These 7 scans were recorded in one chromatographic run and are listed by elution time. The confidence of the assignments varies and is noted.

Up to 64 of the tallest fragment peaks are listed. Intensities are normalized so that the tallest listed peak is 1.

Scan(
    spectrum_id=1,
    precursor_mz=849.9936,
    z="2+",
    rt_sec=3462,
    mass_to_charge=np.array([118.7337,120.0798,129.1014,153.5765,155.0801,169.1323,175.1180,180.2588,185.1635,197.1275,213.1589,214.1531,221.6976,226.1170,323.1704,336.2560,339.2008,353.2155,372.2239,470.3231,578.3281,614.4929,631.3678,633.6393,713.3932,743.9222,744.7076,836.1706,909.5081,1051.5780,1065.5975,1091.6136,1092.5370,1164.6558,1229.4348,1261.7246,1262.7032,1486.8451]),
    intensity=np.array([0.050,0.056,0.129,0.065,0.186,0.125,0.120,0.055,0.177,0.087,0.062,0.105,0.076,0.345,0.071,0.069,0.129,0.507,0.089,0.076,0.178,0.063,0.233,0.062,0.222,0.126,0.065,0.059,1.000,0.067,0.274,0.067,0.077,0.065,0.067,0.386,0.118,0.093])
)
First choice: LVPGAPVK(+27.99)PVPAAEAVR
Estimated probability: 40%
What each peak is: 909.51 y9, 353.22 internal PVK(+27.99), 1261.72 y12, 226.12 internal PGA, 1065.60 y10, 631.37 y12^2, 713.39 y7, 155.08 internal PG, 578.33 internal PGAPVK(+27.99), 185.16 a2, 339.20 internal VPAA, 743.92 y15^2, 169.13 internal VP-28, 175.12 y1, 1486.85 y15, 197.13 internal VP, 323.17 internal PGAP, 1164.66 y11, 213.16 b2

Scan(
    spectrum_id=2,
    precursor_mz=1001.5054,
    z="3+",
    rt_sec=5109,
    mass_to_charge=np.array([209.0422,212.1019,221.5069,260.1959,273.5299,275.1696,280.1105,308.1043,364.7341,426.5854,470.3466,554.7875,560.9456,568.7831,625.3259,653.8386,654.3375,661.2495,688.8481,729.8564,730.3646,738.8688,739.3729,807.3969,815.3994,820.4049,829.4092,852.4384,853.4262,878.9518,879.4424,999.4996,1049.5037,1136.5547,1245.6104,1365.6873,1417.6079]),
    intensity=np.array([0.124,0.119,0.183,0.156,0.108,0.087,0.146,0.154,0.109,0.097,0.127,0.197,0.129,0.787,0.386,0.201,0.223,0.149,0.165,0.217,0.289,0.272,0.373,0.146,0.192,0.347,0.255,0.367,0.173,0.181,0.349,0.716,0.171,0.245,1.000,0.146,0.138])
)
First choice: GRYYNVVFHIGSTYVPVSDETVEELK via the M+1 peak
Estimated probability: 90%
What each peak is: 1245.61 y11, 568.78 b9^2, 999.50 b8, 625.33 b10^2, 739.37 b13-17^2, 852.44 b7, 820.40 b14-18^2, 738.87 b13-18^2, 829.41 b14^2, 1136.55 b9, 654.34 b11^2 M+1, 653.84 b11^2, 878.95 b15^2, 1049.50 y9, 688.85 b12-17^2, 260.20 y2

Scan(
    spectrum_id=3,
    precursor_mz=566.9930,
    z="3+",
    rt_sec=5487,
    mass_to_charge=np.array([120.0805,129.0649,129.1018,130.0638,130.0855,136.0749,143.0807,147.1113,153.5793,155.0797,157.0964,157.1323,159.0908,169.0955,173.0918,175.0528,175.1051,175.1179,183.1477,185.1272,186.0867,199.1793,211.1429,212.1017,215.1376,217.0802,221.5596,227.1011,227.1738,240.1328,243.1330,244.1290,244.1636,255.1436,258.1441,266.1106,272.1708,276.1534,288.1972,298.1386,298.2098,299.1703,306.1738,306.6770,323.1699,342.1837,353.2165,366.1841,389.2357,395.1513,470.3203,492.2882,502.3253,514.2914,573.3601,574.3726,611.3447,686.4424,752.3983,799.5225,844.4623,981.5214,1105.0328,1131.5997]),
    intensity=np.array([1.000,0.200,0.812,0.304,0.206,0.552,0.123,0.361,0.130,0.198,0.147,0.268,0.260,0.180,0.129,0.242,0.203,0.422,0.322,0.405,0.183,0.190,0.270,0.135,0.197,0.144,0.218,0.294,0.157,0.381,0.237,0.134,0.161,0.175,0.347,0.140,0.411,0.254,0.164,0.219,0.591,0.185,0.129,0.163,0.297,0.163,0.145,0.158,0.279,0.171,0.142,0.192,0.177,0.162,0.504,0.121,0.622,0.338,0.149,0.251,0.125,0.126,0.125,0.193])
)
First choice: LPAATTQSELLALIEK via the M+1 peak
Estimated probability: 99%
What each peak is: 129.10 y1-18, 298.21 internal LLA, 573.36 y5, 240.13 internal PAA, 147.11 y1, 258.14 y2-18, 686.44 y6, 183.15 a2, 389.24 y3, 211.14 b2, 276.15 y2, 799.52 y7, 130.09 y1-17, 502.33 y4, 752.40 b8-18, 353.22 b4, 244.13 internal AAT

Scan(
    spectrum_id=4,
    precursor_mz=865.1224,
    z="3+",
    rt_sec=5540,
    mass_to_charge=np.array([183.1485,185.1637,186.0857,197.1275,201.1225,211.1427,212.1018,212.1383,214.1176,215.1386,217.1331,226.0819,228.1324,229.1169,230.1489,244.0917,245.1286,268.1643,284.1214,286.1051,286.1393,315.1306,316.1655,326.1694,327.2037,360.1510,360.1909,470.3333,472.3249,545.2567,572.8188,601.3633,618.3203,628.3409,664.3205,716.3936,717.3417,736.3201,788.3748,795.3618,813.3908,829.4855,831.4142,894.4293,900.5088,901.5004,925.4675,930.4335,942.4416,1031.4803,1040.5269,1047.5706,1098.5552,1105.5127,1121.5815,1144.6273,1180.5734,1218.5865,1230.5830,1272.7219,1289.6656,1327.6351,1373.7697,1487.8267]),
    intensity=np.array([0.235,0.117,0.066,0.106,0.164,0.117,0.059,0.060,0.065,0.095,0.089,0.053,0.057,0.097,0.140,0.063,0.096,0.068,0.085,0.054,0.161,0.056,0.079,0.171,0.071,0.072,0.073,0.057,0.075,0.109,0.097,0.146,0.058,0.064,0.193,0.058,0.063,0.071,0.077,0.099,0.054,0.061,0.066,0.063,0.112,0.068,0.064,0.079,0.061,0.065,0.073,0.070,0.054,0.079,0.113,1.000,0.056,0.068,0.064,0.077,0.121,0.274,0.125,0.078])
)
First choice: VKGLDAGADDYLTKPFAIDELLAR via the M+2 peak
Estimated probability: 90%
What each peak is: 1144.63 y10, 286.14 internal GLD, 601.36 y5, 1373.77 y12, 211.14 b2-17, 900.51 y8, 572.82 y10^2, 1105.51 b11, 316.17 internal PFA, 1272.72 y11, 472.32 y4, 1047.57 y9, 1218.59 b12, 268.16 b3-17, 628.34 y11-17^2, 244.09 internal DAG, 829.49 y7, 942.44 b10, 716.39 y6, 315.13 internal DAGA

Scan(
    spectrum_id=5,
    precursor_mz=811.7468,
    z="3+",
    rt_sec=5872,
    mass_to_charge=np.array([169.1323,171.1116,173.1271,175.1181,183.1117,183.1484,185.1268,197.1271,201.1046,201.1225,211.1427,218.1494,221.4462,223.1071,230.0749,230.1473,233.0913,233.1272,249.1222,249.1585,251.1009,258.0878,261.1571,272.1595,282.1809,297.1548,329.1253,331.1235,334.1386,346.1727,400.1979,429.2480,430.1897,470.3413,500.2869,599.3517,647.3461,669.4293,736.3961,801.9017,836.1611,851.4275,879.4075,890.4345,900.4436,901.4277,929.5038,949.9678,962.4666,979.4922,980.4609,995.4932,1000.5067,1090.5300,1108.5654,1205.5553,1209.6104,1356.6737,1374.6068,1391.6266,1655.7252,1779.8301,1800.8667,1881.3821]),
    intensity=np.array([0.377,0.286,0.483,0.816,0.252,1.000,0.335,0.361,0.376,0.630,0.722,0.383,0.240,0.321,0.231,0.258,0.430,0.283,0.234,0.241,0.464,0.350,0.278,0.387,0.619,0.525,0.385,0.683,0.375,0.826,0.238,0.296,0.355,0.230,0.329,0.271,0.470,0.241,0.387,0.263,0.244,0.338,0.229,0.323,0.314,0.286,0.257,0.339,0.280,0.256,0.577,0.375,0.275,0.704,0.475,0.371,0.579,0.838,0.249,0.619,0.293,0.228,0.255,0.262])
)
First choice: YSLAVVTNDIFTKEDAEFLTR via the M+1 peak
Estimated probability: 99%
What each peak is: 1356.67 y11, 346.17 b3-18, 175.12 y1, 331.12 internal TND, 1209.61 y10, 980.46 y8, 1108.57 y9, 647.35 y5-18, 251.10 b2, 233.09 b2-18, 272.16 internal SLA, 736.40 y6, 430.19 internal VTND, 949.97 y16^2, 851.43 y7, 223.11 a2, 900.44 y15^2, 962.47 y8-18

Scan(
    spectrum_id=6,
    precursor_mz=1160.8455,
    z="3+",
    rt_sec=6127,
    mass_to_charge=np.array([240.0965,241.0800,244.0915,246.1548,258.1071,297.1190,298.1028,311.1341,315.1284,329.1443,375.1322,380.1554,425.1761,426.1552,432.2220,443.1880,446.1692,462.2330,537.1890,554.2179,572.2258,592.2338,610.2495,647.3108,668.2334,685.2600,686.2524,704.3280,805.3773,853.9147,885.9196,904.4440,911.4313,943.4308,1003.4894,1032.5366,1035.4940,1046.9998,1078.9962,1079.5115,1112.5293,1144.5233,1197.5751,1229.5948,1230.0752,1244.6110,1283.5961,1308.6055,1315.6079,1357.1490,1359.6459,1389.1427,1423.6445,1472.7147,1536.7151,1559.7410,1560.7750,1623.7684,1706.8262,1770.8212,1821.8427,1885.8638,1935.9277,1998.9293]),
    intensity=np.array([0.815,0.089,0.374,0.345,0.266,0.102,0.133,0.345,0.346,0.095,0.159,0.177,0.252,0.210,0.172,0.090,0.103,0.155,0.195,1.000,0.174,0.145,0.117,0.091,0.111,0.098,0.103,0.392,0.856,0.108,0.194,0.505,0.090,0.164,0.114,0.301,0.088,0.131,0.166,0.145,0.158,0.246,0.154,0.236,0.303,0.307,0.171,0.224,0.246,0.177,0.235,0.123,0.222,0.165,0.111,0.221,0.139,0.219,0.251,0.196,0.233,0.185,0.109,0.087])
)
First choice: EQANEMFGDGIMSAIDFSLDM(+15.99)EKVTGSQGEAR via the M+1 peak
Estimated probability: 99%
What each peak is: 554.22 b5-18, 805.38 y8, 240.10 b2-18, 904.44 y9, 704.33 y7, 244.09 internal NE, 315.13 internal ANE, 246.15 y2, 311.13 b3-18, 1244.61 y12-64, 1032.54 y10, 258.11 b2, 425.18 b4-18, 1706.83 y16-64, 1315.61 y25^2, 1144.52 y21^2, 1229.59 y23^2, 1359.65 y13-64, 1308.61 y12, 1423.64 y13, 1623.77 y15, 426.16 b4-17, 1770.82 y16, 885.92 y16^2, 1885.86 y17, 572.23 b5, 432.22 y4, 1283.60 y25-64^2, 1079.00 y20^2, 943.43 y17^2, 375.13 internal NEM, 1112.53 y21-64^2, 1197.58 y23-64^2, 1389.14 y26^2, 1003.49 y19-64^2, 1536.72 y14, 853.91 y16-64^2, 446.17 internal ANEM, 686.25 b6-17, 297.12 internal ANE-18, 685.26 b6-18, 329.14 b3, 647.31 y6, 911.43 y17-64^2, 443.19 b4, 241.08 b2-17, 1035.49 y19^2, 1998.93 y18

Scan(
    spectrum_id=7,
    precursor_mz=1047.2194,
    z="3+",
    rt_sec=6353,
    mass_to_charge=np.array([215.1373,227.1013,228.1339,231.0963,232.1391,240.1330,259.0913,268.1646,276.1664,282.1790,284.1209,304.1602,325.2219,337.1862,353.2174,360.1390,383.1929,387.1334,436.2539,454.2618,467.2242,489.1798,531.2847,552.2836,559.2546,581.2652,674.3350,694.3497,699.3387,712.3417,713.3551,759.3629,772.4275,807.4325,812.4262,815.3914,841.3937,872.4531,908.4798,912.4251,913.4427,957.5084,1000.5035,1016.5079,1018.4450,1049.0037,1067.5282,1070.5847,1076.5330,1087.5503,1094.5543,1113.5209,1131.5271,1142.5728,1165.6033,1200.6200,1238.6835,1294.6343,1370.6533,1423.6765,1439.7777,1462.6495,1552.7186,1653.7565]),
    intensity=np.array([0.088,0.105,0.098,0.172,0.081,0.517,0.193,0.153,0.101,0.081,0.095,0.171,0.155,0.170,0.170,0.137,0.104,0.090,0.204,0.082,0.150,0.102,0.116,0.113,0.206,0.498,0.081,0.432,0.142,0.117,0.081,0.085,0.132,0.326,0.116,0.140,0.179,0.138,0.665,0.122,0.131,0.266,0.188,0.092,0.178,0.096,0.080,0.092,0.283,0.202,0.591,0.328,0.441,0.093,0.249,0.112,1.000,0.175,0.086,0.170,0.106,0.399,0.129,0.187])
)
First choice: LAWAQEITEYLDPAVSLPAIGQGALGIEGR via the M+1 peak
Estimated probability: 90%
What each peak is: 1238.68 y13, 957.51 y10, 699.34 b6, 772.43 y8, 812.43 b7, 531.28 y5, 552.28 b5-18, 1070.58 y11, 232.14 y2

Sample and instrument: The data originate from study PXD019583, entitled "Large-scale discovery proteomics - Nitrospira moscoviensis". The sample is from Nitrospira moscoviensis. Soluble proteins: bead/sonication lysis, TCA precipitation, urea, DTT/IAM, trypsin, high pH RP fractionation (8 fractions). Membranes: French press, ultracentrifugation, DDM solubilisation, LysC/trypsin/chymotrypsin digests, Oasis HLB. Nano-LC DDA on Q Exactive Plus, duplicate injections. Sample conditions: run type: fraction series; strain: M-1; genome: NZ_CP011801.1; material: cells; medium: NOB mineral salts medium with nitrite; setting: membrane bioreactor, steady state; extract: soluble protein fraction, high pH reversed-phase fractionated; fraction: high pH fraction 6. The proteins had been digested by trypsin.